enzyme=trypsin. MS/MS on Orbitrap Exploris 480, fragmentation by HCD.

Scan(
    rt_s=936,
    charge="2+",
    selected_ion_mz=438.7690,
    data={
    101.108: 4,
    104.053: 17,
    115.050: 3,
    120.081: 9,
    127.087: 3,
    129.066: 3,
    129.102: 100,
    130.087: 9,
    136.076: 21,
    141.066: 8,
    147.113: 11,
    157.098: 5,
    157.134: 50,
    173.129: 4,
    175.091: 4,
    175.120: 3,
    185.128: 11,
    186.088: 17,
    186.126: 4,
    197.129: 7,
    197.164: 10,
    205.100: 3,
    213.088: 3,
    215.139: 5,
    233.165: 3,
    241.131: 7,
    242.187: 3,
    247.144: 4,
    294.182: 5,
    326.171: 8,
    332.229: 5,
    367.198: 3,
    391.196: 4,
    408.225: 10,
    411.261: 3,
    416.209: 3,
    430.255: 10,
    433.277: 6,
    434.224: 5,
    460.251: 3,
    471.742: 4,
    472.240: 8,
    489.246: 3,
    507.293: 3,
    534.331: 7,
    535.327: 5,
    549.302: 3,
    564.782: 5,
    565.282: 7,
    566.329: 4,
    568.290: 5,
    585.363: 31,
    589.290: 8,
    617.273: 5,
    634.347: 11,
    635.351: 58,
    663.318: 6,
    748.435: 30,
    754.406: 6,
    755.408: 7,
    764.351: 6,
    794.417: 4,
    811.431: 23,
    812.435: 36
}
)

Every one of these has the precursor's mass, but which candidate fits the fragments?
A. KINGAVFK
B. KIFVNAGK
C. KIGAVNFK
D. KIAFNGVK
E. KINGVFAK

Selected: C, KIGAVNFK. Matching the b and y ions to the spectrum gives 5 for A, 4 for B, 7 for C, 4 for D and 4 for E.

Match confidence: 99%
What each peak is:
mz,ion
101.108,a1+
120.081,Imm-F
129.102,y1-H2O+
130.087,y1-NH3+
147.113,y1+
242.187,b2+
294.182,y2+
391.196,y3-NH3+
408.225,y3+
430.255,p-NH3++
507.293,y4+
566.329,b6-NH3+
635.351,y6+
748.435,y7+